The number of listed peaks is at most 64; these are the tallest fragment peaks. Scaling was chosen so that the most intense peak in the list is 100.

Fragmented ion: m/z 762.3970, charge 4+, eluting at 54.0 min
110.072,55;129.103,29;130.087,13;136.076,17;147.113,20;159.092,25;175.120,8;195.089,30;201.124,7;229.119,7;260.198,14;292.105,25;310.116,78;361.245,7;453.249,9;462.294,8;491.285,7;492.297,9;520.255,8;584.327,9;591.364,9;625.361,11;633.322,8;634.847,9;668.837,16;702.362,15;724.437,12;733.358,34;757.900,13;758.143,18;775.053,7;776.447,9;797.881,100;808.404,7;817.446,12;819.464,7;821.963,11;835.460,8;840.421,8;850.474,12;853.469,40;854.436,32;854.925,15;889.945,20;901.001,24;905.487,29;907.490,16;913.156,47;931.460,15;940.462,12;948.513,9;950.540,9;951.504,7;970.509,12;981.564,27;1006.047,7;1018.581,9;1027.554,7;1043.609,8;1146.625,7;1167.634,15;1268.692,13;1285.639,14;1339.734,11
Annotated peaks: b14++ = 797.881, b3 = 310.116, H immonium = 110.072, y23+++ = 913.156, y7 = 853.469, b13++ = 733.358, b15++ = 854.436, b2 = 195.089, y1-H2O = 129.103, y8 = 981.564, b3-H2O = 292.105, W immonium = 159.092, b16++ = 889.945, y1 = 147.113, prec-NH3++++ = 758.143, Y immonium = 136.076, b12++ = 668.837, y9 = 1167.634, b17-H2O++ = 931.460, y2 = 260.198, y1-NH3 = 130.087, prec-H2O++++ = 757.900, y10 = 1268.692, b17++ = 940.462, y25+++ = 970.509, y6 = 724.437, y5 = 625.361, y11 = 1339.734, y10++ = 634.847, y9++ = 584.327, y4 = 462.294, b5 = 520.255, b11++ = 633.322, y7-H2O = 835.460, y24+++ = 951.504, y3 = 361.245, b20+++ = 775.053, int(VE-CO) = 201.124, y8++ = 491.285, int(VE) = 229.119
Peptide call: HGDPIPRVEYTAEEIATWKEVYTTLK
Reliability: near certain, 99%
PTMs: none
Chemical formula: C139H212N34O43
Monoisotopic mass: 3045.5448 Da
Mass error: +4.6 ppm
Protein match: Tyrosine 3-monooxygenase (TH, P07101)
Location: 246-271
Taxon: Homo sapiens
Order taken from the database: P4-I5, P6-T11

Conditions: Biological source: Homo sapiens. The proteins underwent trypsin digestion. Fragmented using HCD.